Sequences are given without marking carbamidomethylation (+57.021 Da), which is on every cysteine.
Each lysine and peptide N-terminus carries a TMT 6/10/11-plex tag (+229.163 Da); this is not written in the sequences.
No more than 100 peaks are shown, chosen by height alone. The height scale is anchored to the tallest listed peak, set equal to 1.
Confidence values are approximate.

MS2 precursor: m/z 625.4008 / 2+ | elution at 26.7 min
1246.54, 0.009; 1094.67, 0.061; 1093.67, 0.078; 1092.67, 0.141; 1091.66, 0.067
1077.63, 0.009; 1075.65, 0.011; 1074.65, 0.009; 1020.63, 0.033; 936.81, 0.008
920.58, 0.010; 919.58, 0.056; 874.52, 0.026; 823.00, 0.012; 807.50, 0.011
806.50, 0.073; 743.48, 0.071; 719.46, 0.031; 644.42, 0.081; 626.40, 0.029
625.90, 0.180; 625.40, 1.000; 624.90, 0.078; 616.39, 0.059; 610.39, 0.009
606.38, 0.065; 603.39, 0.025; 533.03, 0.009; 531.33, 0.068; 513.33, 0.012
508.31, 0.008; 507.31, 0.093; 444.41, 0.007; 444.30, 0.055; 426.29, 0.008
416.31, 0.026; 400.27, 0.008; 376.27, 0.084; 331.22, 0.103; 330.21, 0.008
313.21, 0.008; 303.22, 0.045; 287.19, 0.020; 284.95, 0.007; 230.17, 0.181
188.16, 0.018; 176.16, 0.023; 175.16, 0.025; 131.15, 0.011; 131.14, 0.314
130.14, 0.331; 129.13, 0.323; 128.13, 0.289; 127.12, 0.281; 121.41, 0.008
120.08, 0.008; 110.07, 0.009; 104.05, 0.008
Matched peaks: 625.40 precursor^2; 130.14 reporter; 129.13 reporter; 131.14 reporter; 128.13 reporter; 127.12 reporter; 230.17 whole tag; 625.90 precursor^2 isotope; 331.22 b1; 507.31 y2; 376.27 y1; 644.42 b4; 806.50 y5; 743.48 b5; 531.33 b3; 606.38 y3; 616.39 precursor-H2O^2; 919.58 y6; 444.30 b2; 303.22 a1; 719.46 y4; 626.40 precursor^2 2nd isotope; 874.52 b6; 416.31 a2; 513.33 b3-H2O; 807.50 y5 isotope; 131.15 reporter; 920.58 y6 isotope; 426.29 b2-H2O; 104.05 immonium M
Rank 1: TISLVMK
Reliability: very high, 99%
Other contenders: -
Modified residues: only the fixed ones; Chemical formula: C51[13C]8H106N10[15N]2O14S; Precursor error: -0.9 ppm; From protein: Sulfide:quinone oxidoreductase, mitochondrial (SQOR, A0A8V0YSC1); Species: Gallus gallus

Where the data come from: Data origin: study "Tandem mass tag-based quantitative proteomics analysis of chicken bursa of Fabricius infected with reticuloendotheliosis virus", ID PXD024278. The sample originates from Gallus gallus. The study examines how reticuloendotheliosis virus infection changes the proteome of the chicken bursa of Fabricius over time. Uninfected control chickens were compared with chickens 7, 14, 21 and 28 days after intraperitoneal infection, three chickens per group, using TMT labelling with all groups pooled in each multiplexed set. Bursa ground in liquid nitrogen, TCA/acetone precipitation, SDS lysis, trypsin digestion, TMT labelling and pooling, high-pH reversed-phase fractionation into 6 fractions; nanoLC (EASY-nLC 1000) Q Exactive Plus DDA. The sample: strain: specific-pathogen-free chicken; material: bursa of Fabricius; fraction: 5. Digestion protease: trypsin. MS2 spectra: HCD, acquired on Q Exactive Plus.